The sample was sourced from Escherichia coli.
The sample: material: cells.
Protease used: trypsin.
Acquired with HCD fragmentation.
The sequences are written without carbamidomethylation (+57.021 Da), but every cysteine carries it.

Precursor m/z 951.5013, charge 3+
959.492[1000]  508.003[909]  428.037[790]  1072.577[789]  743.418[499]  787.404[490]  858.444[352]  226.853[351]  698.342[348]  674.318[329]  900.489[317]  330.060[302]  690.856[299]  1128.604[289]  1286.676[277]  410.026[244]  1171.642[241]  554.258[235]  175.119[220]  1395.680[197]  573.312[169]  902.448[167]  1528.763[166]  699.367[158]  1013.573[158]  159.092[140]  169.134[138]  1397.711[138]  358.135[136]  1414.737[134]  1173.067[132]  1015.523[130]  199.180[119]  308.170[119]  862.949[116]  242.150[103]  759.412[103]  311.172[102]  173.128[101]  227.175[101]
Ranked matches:
1. MKDDAIIILDPVNQDVITDGLNNGIR (prob. 99%)
Mods: none; Formula: C122H206N34O42S; Calculated monoisotopic mass: 2851.4750 Da; Error: +2.5 ppm; Share of listed intensity explained: 58%; Cleavages seen: 15 of 25; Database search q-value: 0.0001; Protein match: Aspartate-semialdehyde dehydrogenase (asd, P0A9R0); Residues the ladder does not order: M1-I6, P11-V12, G20-L21, N22-I25
Peak annotations: y9 (959.492), y10 (1072.577), y7 (743.418), b7 (787.404), y8 (858.444), b6 (674.318), b8 (900.489), b10 (1128.604), y12 (1286.676), y11 (1171.642), internal PVNQD (554.258), y1 (175.119), y5 (573.312), y14 (1528.763), b9 (1013.573), y13-NH3 (1397.711), internal NQD (358.135), y13 (1414.737), internal II-CO (199.180), y16++ (862.949), a7 (759.412), internal PVN (311.172), internal II (227.175)